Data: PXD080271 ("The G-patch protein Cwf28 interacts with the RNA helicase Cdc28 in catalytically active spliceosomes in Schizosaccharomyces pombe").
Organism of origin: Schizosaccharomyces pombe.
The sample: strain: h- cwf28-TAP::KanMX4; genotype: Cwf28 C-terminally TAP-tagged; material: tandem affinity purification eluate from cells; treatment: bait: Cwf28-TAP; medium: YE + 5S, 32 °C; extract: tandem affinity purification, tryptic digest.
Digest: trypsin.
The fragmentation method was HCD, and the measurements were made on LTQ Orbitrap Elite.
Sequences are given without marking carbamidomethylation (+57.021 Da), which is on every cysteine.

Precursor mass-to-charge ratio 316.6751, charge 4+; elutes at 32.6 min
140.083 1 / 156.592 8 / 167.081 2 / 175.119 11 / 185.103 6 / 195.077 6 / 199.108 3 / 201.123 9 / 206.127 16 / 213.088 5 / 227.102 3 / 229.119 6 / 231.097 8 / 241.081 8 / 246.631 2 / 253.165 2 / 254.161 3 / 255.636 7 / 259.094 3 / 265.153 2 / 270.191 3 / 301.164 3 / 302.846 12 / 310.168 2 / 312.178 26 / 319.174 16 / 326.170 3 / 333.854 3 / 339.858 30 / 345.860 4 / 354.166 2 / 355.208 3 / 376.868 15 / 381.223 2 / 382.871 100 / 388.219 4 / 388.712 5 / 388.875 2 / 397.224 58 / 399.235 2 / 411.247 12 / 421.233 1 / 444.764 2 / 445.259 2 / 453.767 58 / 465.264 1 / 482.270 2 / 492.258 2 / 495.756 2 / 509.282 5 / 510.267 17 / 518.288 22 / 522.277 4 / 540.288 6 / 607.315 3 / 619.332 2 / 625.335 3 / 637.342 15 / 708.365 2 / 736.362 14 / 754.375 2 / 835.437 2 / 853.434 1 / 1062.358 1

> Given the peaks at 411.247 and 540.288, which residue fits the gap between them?
The residue matching the gap of 129.041 is glutamate (E), residue mass 129.043.

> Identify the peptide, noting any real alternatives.
#1 VEEIRPEVHR: 99%

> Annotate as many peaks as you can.
y1 (175.119), y2 (312.178), y2^2+ (156.592), y3 (411.247), y3^2+ (206.127), y4 (540.288), y5 (637.342), y5^2+ (319.174), y6^2+ (397.224), y6^3+ (265.153), y7^2+ (453.767), y7^3+ (302.846), y8^2+ (518.288), y8^3+ (345.860), y9^3+ (388.875), b2 (229.119), b7 (853.434), y4-18 (522.277), y5-18 (619.332), y5-18^2+ (310.168), y6-18^2+ (388.219), y6-17^2+ (388.712), y7-18^2+ (444.764), y8-18^2+ (509.282), b7-18 (835.437), a2 (201.123), int PE-28 (199.108), int PE (227.102), int EE-28 (231.097), int EE-18 (241.081), int RP (254.161), int EE (259.094), int IR (270.191), int PEV (326.170), int EIR-18 (381.223), int EIR (399.235), int RPEV (482.270)

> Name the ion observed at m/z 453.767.
The peak at m/z 453.767 is assigned to y7^2+, which represents the last 7 residues (IRPEVHR), charge 2+.

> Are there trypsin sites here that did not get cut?
No missed sites.

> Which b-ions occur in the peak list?
b2 and b7.

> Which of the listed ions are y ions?
y1, y2, y3, y4, y5, y6, y7, y8 and y9.